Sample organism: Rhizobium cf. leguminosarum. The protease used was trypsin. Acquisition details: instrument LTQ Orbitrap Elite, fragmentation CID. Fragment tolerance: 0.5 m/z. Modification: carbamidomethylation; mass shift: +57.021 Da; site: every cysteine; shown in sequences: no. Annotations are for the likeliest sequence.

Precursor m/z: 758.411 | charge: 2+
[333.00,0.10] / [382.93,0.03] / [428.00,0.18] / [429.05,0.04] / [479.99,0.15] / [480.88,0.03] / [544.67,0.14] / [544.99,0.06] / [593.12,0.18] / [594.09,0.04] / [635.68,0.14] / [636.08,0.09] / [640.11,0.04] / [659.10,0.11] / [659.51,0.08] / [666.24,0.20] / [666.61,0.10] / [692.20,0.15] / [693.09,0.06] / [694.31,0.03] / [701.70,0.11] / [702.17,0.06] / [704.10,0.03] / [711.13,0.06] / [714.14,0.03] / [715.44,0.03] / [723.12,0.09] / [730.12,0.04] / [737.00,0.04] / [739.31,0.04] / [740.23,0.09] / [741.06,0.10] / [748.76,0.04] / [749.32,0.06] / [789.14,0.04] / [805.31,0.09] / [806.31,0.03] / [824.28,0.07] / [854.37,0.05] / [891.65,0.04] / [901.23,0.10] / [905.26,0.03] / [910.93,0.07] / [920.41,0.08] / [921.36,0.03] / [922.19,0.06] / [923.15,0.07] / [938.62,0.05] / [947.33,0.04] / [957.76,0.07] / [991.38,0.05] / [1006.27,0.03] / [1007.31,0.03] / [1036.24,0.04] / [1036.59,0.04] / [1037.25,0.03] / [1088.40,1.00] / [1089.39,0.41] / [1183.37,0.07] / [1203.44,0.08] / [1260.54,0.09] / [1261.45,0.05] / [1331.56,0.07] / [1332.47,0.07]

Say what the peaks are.
333.00 y(3); 479.99 y(4); 593.12 y(5); 692.20 y(6); 805.31 y(7); 920.41 y(8); 991.38 y(9); 1088.40 y(10); 544.67 y(10)(2+); 1203.44 y(11); 1260.54 y(12); 1331.56 y(13); 666.24 y(13)(2+); 701.70 y(14)(2+); 428.00 b(5); 711.13 b(8); 824.28 b(9); 923.15 b(10); 1036.24 b(11); 1183.37 b(12); 905.26 b(10)-H2O; 749.32 prec-H2O(2+); 429.05 b(5)+i; 480.88 y(4)+i; 594.09 y(5)+i; 921.36 y(8)+i; 1089.39 y(10)+i; 1261.45 y(12)+i; 1332.47 y(13)+i

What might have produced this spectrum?
IAAGDPADLVLFSAR (secure, 99%)

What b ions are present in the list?
b5, b8, b9, b10, b11 and b12.

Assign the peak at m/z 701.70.
m/z 701.70: y(14)(2+), the last 14 residues (AAGDPADLVLFSAR), charge 2+.